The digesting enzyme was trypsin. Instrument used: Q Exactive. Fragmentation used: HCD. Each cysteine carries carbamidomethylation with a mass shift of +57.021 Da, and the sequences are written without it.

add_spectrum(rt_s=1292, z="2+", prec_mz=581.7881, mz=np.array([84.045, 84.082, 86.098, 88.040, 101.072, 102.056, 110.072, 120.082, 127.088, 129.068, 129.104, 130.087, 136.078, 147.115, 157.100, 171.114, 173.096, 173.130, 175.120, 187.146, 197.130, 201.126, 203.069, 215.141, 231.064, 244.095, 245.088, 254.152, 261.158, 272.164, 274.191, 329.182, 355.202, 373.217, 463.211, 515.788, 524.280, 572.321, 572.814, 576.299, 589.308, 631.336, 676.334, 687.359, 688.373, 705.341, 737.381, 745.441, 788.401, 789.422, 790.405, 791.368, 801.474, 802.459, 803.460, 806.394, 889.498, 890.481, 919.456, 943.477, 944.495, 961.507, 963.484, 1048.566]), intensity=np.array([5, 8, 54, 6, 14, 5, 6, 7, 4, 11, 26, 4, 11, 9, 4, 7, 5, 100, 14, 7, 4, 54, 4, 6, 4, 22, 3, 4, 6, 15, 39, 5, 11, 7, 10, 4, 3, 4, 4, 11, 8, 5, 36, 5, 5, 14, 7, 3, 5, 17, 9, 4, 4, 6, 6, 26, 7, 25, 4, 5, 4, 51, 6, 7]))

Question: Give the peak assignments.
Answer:
y1+ +R 175.120
y3+ +CQ 463.211
y4+ +I 576.299
y5+ +E 705.341
y6+ +T 806.394
y7+ +L 919.456
b2+ +GA 129.068
b3+ +D 244.095
a2+ 101.072
E-H2O immonium 84.045
L/I immonium 86.098
D immonium 88.040
E immonium 102.056

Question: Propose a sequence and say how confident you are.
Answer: GADLTEICQR (99%)